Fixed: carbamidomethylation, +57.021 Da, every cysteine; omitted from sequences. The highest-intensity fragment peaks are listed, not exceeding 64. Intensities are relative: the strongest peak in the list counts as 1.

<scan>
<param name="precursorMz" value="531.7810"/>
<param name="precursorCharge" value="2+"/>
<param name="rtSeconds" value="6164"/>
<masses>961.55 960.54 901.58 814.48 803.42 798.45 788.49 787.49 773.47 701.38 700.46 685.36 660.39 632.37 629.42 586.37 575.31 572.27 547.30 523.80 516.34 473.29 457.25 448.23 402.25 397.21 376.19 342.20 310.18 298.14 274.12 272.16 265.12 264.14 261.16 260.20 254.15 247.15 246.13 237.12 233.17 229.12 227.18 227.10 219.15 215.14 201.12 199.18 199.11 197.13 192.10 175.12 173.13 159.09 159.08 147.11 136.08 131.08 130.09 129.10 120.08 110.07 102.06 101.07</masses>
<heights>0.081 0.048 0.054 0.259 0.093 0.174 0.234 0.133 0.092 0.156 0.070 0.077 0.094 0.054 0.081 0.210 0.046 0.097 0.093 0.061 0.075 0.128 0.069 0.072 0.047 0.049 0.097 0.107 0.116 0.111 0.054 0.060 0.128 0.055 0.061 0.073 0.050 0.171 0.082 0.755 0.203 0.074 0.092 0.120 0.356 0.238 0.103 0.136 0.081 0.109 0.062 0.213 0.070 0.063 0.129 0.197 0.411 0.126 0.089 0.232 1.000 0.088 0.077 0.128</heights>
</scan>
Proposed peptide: TYLIDFYK
Reliability: 99%
Mods: none
Error: +3.9 ppm
Matched intensity: 40%
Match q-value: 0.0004
From protein: Mitochondrial 54S ribosomal protein YmL11 (CAALFM_C404820CA, Q5A693)
Location: 64-71
Organism: Candida albicans
Stretches of unproven order: T1-Y2
Peaks accounted for:
| m/z | ion |
|---|---|
| 120.08 | immonium F |
| 129.10 | y1-H2O |
| 130.09 | y1-NH3 |
| 136.08 | immonium Y |
| 147.11 | y1 |
| 237.12 | a2 |
| 265.12 | b2 |
| 310.18 | y2 |
| 342.20 | internal-LID |
| 376.19 | internal-IDF |
| 457.25 | y3 |
| 572.27 | y4 |
| 685.36 | y5 |
| 798.45 | y6 |

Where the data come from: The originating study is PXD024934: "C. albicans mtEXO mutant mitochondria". This one is from Candida albicans. Experimental condition: material: isolated mitochondria; extract: FASP trypsin digest. The protease used was trypsin. Setup: LTQ Orbitrap Elite, HCD.